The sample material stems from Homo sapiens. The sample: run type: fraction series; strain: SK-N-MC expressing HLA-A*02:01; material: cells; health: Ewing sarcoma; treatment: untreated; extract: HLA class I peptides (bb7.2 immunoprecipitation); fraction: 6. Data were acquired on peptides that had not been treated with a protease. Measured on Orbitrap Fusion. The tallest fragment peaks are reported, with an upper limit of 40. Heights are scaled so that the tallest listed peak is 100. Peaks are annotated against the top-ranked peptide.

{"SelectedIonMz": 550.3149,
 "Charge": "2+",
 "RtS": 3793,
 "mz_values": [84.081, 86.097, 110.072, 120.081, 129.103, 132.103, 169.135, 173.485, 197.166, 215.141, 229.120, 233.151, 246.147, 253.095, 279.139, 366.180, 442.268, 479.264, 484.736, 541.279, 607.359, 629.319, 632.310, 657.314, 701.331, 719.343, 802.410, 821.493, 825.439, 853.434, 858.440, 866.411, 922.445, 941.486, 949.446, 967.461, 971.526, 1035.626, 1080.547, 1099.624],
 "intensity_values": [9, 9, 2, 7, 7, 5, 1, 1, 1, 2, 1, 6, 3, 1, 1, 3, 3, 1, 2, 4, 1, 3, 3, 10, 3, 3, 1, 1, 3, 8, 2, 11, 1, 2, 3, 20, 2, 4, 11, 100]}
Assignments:
132.10 → y1
279.14 → y2
858.44 → y7
971.53 → y8
607.36 → b5
821.49 → b7
215.14 → y2-CH4SO
1099.62 → precursor
84.08 → imm(K-NH3)
86.10 → imm(L/I)
110.07 → imm(H)
Best match: KILDHLTM(+15.99)I
Confidence: 85%
Competing matches: KIHLSELM(+15.99)L (prob. 5%)
Elemental formula: C49H86N12O14S
Mass error: +4.1 ppm
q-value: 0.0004
Source protein: Cytoskeleton-associated protein 5 (CKAP5, Q14008)
Organism: Homo sapiens
Observed mass: 1098.615 Da
Probable second peptide in the scan: KM(+15.99)LDGASFTL, 2+, precursor 549.78. Ions: y2 233.15, b6 632.31, b7 719.34, b8 866.41, b9 967.46